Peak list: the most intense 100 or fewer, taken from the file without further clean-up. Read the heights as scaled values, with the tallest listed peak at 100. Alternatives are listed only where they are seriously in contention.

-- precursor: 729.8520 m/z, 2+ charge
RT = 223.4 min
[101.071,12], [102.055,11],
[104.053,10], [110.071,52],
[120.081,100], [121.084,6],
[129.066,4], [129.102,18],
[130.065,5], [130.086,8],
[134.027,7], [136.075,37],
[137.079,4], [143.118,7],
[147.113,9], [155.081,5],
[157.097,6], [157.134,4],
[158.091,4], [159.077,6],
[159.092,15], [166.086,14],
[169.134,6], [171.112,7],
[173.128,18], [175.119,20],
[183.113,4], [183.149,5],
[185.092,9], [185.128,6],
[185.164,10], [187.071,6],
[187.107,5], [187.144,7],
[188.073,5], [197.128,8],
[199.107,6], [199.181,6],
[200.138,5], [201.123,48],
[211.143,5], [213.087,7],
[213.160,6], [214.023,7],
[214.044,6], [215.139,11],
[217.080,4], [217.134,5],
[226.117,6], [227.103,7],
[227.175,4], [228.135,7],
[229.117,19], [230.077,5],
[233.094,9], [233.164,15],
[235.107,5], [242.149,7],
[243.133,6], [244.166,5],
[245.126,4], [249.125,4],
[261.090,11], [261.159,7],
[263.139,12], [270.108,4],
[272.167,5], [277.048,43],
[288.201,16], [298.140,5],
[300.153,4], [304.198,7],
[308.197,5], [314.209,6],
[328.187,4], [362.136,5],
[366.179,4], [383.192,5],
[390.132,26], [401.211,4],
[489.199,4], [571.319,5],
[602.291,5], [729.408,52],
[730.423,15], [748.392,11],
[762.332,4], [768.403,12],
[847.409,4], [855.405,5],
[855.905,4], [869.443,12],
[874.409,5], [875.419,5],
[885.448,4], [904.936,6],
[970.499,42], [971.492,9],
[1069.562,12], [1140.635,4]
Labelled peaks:
120.08,F immonium
277.05,b2
970.50,y8
390.13,b3
175.12,y1
768.40,y6
1069.56,y9
869.44,y7
102.06,E immonium
134.03,a1
314.21,internal LVT
121.08,F immonium iso1
362.14,a3
158.09,y1-NH3
300.15,internal GEL
489.20,b4
328.19,internal DLV
Candidate: C(+58.01)DLVTTGELFFR 99%
Chemical formula: C65H99N15O21S | Precursor error: +2.3 ppm | Share of listed intensity explained: 30% | Cleavages seen: 6 of 11 | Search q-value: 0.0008 | Measured neutral mass: 1457.689 Da

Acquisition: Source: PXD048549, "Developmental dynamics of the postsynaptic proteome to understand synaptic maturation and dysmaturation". The study's record names Callithrix jacchus and Mus musculus. Sample details: health: normal; time: adult; extract: postsynaptic density fraction. Protease for the digest: trypsin. Recorded with HCD fragmentation (instrument: Q Exactive HF-X).